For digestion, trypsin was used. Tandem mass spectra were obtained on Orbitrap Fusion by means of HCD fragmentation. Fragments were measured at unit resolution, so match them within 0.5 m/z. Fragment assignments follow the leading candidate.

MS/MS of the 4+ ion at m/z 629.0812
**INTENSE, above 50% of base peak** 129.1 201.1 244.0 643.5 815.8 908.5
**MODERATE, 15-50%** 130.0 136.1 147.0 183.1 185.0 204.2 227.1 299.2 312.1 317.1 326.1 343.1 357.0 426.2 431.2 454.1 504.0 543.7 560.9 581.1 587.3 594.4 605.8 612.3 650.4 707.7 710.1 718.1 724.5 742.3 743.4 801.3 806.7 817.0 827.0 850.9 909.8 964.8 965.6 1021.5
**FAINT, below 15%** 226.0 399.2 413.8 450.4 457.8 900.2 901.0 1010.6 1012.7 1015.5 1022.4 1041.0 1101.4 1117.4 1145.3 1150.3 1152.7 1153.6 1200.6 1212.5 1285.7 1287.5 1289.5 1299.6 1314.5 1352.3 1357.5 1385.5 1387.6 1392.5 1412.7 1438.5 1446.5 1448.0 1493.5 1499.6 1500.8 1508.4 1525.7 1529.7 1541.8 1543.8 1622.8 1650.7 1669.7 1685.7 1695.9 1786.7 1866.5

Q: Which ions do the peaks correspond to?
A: 147.0: y1; 204.2: y2; 317.1: y3; 431.2: y4; 643.5: y6; 742.3: y7; 1299.6: y11; 650.4: y11^2+; 707.7: y12^2+; 1529.7: y13; 815.8: y14^2+; 587.3: y15^3+; 908.5: y16^2+; 964.8: y17^2+; 1021.5: y18^2+; 129.1: y1-H2O; 299.2: y3-H2O; 1012.7: y18-H2O^2+; 326.1: b3-H2O; 454.1: b4-H2O; 201.1: a2; 724.5: y7-H2O or y19^3+; 136.1: imm(Y)

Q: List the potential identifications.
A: EVDQLLGQTDDTRYHVLVNLGK
Probability correct: 0.99
Alternatives: -

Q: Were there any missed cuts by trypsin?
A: 1 (after R13).